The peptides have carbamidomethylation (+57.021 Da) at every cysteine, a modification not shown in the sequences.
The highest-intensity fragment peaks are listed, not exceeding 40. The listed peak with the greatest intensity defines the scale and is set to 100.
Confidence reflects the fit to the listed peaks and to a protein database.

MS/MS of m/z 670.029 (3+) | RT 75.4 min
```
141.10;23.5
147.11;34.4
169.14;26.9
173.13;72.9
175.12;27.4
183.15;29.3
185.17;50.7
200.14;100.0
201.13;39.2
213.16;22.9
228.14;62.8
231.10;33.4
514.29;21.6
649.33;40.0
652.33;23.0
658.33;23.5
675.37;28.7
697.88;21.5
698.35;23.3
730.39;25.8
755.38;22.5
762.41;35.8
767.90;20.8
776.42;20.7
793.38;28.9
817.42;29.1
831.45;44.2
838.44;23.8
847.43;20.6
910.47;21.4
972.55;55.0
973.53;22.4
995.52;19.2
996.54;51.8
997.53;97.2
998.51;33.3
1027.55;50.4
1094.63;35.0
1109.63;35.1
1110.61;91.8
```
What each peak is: {"y1": 147.11, "a2": 173.13, "y2-H2O": 200.14, "b2": 201.13, "y6": 649.33, "y13 2+": 697.88, "y7": 762.41, "y9": 972.55}
Best match: SLSQPTPPPMPILSQSEAK
Match confidence: high, 90%
Monoisotopic mass: 2007.0347 Da; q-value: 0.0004; Protein's organism: Homo sapiens

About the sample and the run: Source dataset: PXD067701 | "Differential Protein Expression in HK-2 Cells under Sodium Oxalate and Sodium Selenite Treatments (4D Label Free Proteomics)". Source organism: Homo sapiens. Sample details: strain: HK-2; material: cells. The digest was prepared with trypsin. Measured on Q Exactive (HCD).